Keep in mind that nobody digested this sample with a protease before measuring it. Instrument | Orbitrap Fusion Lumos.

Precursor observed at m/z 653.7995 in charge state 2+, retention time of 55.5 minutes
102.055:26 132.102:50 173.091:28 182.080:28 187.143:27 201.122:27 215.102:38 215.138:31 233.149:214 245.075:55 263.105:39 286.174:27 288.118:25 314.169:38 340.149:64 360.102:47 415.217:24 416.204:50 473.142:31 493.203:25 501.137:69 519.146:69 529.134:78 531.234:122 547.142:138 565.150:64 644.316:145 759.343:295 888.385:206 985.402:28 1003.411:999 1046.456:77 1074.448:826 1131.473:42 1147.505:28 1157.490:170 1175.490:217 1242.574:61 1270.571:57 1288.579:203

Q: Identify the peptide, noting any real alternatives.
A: RMQDLDEDATL
Certainty: confident, 99%
Competing matches: -

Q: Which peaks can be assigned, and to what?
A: b8 (1003.411); b9 (1074.448); b6 (759.343); b10 (1175.490); y2 (233.149); b7 (888.385); b10-H2O (1157.490); b5 (644.316); b4 (531.234); a9 (1046.456); DE internal (245.075); b3 (416.204); y1 (132.102); DED internal (360.102); y2-H2O (215.138); AT internal (173.091); a10 (1147.505); b8-H2O (985.402); y3-H2O (286.174); immonium E (102.055); DAT internal (288.118); b8-H2O++ (493.203)

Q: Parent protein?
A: Coatomer subunit epsilon (COPE, O14579, Homo sapiens), residues 171 to 181.

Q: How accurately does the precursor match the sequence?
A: The calculated value is m/z 653.8008, and the resulting error is -2.0 ppm.

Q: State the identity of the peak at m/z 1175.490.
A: The peak at m/z 1175.490 comes from b10, that is, the first 10 residues (RMQDLDEDAT), charge 1+.

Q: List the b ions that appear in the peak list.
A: b3, b4, b5, b6, b7, b8, b9 and b10.